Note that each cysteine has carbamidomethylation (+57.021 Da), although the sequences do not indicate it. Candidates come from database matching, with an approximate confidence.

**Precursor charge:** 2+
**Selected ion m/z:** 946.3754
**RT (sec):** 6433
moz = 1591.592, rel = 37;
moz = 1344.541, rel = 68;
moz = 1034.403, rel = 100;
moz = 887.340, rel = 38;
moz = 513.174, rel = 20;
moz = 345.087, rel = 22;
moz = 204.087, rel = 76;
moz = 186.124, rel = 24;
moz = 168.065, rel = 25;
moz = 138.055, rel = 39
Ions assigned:
- 887.34: y6
- 1034.40: y7
- 1344.54: y9
- 1591.59: y11
- 186.12: b2
ID: GKDSCYFFYCMEER
Reliability: 90%
Molecular formula: C82H114N20O26S3
Explained intensity: 60%
Cleavages seen: 5 of 13
Precursor neutral mass: 1890.736 Da

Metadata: Proteins were proteolysed with trypsin. Spectra from Q Exactive Plus.